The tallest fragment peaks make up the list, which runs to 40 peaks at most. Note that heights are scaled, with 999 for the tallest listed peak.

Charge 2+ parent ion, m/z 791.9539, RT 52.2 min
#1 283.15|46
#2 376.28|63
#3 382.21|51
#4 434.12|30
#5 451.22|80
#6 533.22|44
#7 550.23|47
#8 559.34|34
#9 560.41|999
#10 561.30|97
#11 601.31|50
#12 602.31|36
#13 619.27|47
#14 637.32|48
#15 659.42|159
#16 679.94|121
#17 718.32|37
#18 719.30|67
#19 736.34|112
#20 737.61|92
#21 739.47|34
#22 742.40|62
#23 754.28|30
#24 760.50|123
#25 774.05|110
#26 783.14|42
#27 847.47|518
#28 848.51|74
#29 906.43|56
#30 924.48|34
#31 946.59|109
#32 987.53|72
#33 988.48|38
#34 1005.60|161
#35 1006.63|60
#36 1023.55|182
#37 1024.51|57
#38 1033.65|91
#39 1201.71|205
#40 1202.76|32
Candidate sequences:
- VPANPASVSTVPSK[TMT6plex] (confidence 99%)
PTMs: a TMT 6/10/11-plex tag on K14
Formula: C67[13C]4H120N17[15N]O22
Calculated monoisotopic mass: 1581.8929 Da
Precursor mass error: +0.2 ppm
Cleavages seen: 8 of 13
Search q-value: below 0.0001
Organism: Homo sapiens
Order not fixed by the main ion series: V1-N4, P5-A6, P12-S13
Peak labels:
#1 283.15|46 [n/a]
#2 376.28|63 [y1]
#3 382.21|51 [b4]
#4 434.12|30 [n/a]
#5 451.22|80 [a5]
#6 533.22|44 [b6-17]
#7 550.23|47 [b6]
#8 559.34|34 [n/a]
#9 560.41|999 [y3]
#10 561.30|97 [y3 13C]
#11 601.31|50 [y10(2+)]
#12 602.31|36 [n/a]
#13 619.27|47 [b7-18]
#14 637.32|48 [b7]
#15 659.42|159 [y4]
#16 679.94|121 [n/a]
#17 718.32|37 [b8-18]
#18 719.30|67 [b8-17]
#19 736.34|112 [b8]
#20 737.61|92 [n/a]
#21 739.47|34 [n/a]
#22 742.40|62 [n/a]
#23 754.28|30 [n/a]
#24 760.50|123 [y5]
#25 774.05|110 [n/a]
#26 783.14|42 [precursor-18(2+)]
#27 847.47|518 [y6]
#28 848.51|74 [y6 13C]
#29 906.43|56 [b10-18]
#30 924.48|34 [b10]
#31 946.59|109 [y7]
#32 987.53|72 [n/a]
#33 988.48|38 [n/a]
#34 1005.60|161 [b11-18]
#35 1006.63|60 [n/a]
#36 1023.55|182 [b11]
#37 1024.51|57 [b11 13C]
#38 1033.65|91 [y8]
#39 1201.71|205 [y10]
#40 1202.76|32 [y10 13C]

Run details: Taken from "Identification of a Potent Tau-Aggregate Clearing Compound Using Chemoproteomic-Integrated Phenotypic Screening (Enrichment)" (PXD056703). The sample material stems from Homo sapiens. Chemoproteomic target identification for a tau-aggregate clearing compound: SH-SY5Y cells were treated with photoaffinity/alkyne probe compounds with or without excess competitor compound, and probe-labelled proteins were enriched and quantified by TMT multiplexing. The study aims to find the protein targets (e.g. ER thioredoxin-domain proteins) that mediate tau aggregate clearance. The sample: strain: SH-SY5Y; material: cell lysate; extract: streptavidin enrichment of probe-labelled proteins. The digestion used trypsin. Measured on Orbitrap Fusion Lumos (CID). Fragment m/z values are accurate only to about 0.5.